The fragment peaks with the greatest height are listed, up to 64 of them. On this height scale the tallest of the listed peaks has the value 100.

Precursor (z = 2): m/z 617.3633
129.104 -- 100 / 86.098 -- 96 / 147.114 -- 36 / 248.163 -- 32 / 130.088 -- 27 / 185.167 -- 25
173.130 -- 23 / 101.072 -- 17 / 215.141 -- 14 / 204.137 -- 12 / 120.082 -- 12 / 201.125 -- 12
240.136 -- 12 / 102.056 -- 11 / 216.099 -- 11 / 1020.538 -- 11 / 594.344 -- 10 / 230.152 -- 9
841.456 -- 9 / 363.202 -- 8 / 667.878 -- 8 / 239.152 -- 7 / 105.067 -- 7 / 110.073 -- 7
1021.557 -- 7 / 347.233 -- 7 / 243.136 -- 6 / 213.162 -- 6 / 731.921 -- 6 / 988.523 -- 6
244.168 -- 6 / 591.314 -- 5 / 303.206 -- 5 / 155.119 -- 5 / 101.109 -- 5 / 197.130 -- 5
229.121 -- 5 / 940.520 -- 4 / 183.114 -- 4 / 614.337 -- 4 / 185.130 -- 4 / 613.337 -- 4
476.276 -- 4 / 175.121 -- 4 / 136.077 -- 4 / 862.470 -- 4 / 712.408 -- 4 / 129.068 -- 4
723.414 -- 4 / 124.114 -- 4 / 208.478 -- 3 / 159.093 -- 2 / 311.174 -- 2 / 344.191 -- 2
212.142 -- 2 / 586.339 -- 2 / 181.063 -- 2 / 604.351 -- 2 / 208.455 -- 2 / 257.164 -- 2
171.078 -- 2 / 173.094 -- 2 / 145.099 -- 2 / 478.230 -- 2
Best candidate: no reliable match
Observed mass: 1232.712 Da

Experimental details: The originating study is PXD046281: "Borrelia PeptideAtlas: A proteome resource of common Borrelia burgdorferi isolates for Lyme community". The biological source of the sample is Borreliella burgdorferi. The sample: strain: B31; time: stationary phase; method: Q Exactive.